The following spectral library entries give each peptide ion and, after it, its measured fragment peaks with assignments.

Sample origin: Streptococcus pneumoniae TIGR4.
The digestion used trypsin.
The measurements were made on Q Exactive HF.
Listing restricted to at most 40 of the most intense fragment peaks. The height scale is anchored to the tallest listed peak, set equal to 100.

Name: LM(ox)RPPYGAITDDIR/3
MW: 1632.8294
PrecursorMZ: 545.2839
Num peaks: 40
129.1022 100
130.1024 16
145.0613 4
147.1122 8
157.0999 28
158.0991 5
175.1198 8 y(1)
180.1013 5
185.1653 7
214.1195 4
218.1490 16
240.1349 4
283.1406 4
288.2032 40 y(2)
301.1505 4 y(5)-H2O²⁺
331.2371 10
344.1445 7 int DDI
358.1620 4
403.2308 5 y(3)
430.3109 4
431.3110 5
457.2300 5
518.2562 4 y(4)
601.2812 5
602.2815 6 y(5)-NH3
619.3041 20 y(5)
674.3708 11
675.3791 16
732.3992 4 y(6)
787.4453 4
788.4552 9
810.4542 4
838.4719 5
860.4387 6 y(8)
874.4726 4
902.4617 6 b(8)
903.4474 4
914.4835 4
931.5202 10
932.5104 33
Estimated confidence: firm, 99%

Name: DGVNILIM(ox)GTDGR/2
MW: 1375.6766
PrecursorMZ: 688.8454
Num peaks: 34
129.1020 19
136.0755 17
147.1129 13
171.1486 100
199.1433 53
210.0786 10
214.1160 17
232.1404 26 y(2)
241.1201 9
244.1275 10 a(3)
250.1176 33
260.1947 16
272.1223 16 b(3)
278.1122 19
282.3785 9
296.1978 10
299.1295 9
313.1923 39
331.1585 11
359.2695 9
361.1494 16
386.1676 15 b(4)
460.3169 22
499.2471 9 b(5)
626.3562 10
652.2634 18 y(6)
701.3577 27 y(7)-CH4SO
765.3522 17 y(7)
802.4980 33
814.4402 45 y(8)-CH4SO
878.4261 22 y(8)
903.5545 55
1066.6068 12
1180.6656 22
Estimated confidence: firm, 99%

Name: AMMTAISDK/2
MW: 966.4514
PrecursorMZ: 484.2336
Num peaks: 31
84.0813 15 Imm-K-NH3
86.0967 39 Imm-L/I
92.3596 9
104.0529 35 Imm-M
110.0714 16
112.0047 10
126.2171 13
127.0868 100
129.1019 30 y(1)-H2O
136.0757 11
147.1125 22 y(1)
155.0799 14
173.1268 18
175.0952 85
180.6348 10
198.0597 9
203.0838 28 b(2)
221.6011 15
234.6195 9
278.9695 11
286.1190 14
304.1336 17
349.1682 27 y(3)
350.5089 9
418.2267 13
462.2459 15 y(4)
533.2877 10 y(5)
634.3303 21 y(6)
645.6044 11
765.3879 10 y(7)
997.0607 10
Estimated confidence: firm, 99%